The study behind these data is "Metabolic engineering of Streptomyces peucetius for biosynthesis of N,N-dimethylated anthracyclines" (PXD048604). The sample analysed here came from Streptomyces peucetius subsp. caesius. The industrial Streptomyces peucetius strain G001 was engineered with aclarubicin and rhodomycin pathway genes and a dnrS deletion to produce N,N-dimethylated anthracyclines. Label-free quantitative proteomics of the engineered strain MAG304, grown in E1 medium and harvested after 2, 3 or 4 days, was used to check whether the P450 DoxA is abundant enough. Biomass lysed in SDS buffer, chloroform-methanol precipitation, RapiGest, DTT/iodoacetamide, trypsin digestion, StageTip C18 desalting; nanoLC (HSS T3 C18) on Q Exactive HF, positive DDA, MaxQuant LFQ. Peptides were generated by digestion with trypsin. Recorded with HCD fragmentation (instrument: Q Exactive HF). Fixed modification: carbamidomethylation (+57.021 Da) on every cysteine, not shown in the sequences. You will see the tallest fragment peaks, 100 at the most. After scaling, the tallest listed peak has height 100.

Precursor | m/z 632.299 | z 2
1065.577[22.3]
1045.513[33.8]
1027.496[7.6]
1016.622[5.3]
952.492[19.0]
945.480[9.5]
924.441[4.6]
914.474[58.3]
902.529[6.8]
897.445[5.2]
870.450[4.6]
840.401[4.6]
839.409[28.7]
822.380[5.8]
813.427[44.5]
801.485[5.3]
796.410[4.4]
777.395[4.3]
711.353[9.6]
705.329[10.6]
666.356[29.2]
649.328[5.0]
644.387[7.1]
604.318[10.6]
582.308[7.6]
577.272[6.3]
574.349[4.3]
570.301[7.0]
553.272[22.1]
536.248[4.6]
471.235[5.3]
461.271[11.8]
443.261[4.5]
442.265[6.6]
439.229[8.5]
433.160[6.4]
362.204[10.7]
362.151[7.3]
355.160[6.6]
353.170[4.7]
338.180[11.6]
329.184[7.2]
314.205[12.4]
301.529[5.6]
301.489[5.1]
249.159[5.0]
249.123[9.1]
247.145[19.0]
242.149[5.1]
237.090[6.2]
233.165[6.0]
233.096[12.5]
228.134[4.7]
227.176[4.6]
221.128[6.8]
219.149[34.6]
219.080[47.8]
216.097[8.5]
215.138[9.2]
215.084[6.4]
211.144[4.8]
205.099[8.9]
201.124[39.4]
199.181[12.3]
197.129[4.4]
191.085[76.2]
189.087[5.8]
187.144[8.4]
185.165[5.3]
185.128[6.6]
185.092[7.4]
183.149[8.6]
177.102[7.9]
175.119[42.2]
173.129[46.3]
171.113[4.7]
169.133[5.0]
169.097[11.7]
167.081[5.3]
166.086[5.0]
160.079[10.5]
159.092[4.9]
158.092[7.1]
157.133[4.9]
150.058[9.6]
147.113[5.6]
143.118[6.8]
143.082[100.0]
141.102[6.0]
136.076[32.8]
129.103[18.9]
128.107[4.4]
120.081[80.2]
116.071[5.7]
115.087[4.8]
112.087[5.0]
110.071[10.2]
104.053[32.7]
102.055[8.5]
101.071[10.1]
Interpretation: SMMTFLNTYR
ID confidence: confident, 99%
Mods: none; Molecular formula: C55H86N14O16S2; Monoisotopic mass: 1262.5788 Da; Intensity explained: 45%; Backbone bonds with an ion: 8 of 9; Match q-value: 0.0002; Protein: UDP-N-acetylglucosamine 1-carboxyvinyltransferase (murA, A0ABY6I958); Position in protein: 267-276; Species: Streptomyces peucetius
Fragment annotation: 175.119 -> y1; 338.180 -> y2; 439.229 -> y3; 553.272 -> y4; 666.356 -> y5; 813.427 -> y6; 914.474 -> y7; 1045.513 -> y8; 219.080 -> b2; 158.092 -> y1-NH3; 536.248 -> y4-NH3; 649.328 -> y5-NH3; 897.445 -> y7-NH3; 1027.496 -> y8-H2O; 433.160 -> b4-H2O; 191.085 -> a2; 205.099 -> int(MT-CO); 215.084 -> int(MT-H2O); 216.097 -> int(NT); 221.128 -> int(TF-CO); 228.134 -> int(LN); 233.096 -> int(MT); 249.123 -> int(TF); 329.184 -> int(LNT); 104.053 -> Imm-M; 112.087 -> Imm-R-NH3; 120.081 -> Imm-F; 136.076 -> Imm-Y
Probable co-eluting peptide: FVITNIIVSQK/2 at m/z 631.38, with 147.113 -> y1; 247.145 -> b2; 362.204 -> y3; 461.271 -> y4; 801.485 -> b7; 902.529 -> y8